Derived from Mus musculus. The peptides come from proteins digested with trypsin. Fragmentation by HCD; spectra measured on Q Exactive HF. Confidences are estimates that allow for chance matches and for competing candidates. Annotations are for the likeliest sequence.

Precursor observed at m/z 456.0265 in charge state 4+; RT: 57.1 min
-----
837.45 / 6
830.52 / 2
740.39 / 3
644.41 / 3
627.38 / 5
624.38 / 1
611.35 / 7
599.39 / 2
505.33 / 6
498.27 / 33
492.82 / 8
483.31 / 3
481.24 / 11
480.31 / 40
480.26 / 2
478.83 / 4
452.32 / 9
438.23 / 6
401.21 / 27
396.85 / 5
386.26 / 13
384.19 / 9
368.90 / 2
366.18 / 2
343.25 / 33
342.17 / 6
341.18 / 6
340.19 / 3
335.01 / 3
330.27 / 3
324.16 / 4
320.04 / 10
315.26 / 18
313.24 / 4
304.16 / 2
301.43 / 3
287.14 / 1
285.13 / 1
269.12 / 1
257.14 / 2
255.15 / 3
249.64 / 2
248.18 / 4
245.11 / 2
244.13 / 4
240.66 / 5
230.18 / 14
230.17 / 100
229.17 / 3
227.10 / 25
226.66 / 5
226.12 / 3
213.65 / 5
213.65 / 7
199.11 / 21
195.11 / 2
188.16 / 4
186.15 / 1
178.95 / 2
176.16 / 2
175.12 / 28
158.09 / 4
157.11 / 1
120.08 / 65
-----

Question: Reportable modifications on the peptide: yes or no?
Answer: Yes (a TMT 6/10/11-plex tag on the N-terminus and a TMT 6/10/11-plex tag on K4).

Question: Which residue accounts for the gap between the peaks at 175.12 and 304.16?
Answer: With a residue mass of 129.04, glutamate (E) matches the gap of 129.04.

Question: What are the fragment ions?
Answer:
120.08 → imm. F
157.11 → y1-H2O
158.09 → y1-NH3
175.12 → y1
195.11 → int(PP)
199.11 → int(PE-CO)
227.10 → int(PE)
230.17 → whole tag
240.66 → b2^2
249.64 → y4^2
257.14 → int(HF-CO)
285.13 → int(HF)
287.14 → y2-NH3
304.16 → y2
315.26 → a1
324.16 → int(PPE)
340.19 → int(PEL)
343.25 → b1
384.19 → y3-NH3
401.21 → y3
452.32 → a2
480.26 → y4-H2O
480.31 → b2
481.24 → y4-NH3
492.82 → b4^2
498.27 → y4
505.33 → int(FK(+229.16))
599.39 → a3
611.35 → y5
627.38 → b3
740.39 → y6
837.45 → y7

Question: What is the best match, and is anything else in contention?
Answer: (+229.16)-IHFK(+229.16)PELPPER
Estimated probability: 0.99

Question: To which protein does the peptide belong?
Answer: Amine oxidase [flavin-containing] A (Maoa, Q64133), residues 281 to 291.